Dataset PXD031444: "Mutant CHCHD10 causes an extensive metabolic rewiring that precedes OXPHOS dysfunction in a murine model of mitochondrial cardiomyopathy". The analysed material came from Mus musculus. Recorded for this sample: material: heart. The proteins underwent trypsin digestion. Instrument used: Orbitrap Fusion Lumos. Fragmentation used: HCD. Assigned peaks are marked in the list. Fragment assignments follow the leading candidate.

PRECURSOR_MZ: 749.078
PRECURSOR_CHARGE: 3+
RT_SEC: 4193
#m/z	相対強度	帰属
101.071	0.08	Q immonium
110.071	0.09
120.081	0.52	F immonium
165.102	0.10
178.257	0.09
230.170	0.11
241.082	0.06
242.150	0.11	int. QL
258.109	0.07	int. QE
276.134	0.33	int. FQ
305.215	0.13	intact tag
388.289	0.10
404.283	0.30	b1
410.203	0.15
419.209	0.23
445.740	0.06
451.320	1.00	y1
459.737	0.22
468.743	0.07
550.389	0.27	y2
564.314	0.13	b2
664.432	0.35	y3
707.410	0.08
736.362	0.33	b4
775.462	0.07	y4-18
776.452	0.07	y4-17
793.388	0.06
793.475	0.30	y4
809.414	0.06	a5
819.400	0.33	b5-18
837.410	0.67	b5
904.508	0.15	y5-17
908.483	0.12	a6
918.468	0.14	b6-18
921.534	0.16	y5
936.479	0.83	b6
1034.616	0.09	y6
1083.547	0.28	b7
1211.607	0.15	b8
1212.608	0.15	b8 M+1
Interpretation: [+304.2071]-VC[+57.0215]GDTVFQLQENVK[+304.2071]
Match probability: 99%
PTMs: a TMTpro tag on the N-terminus, carbamidomethylation on C2 and a TMTpro tag on K14; Molecular formula: C86[13C]14H163N21[15N]4O30S; Calculated monoisotopic mass: 2244.2069 Da; Matched intensity: 83%; Bond coverage: 12 of 13; Organism: Mus musculus; Precursor neutral mass: 2244.212 Da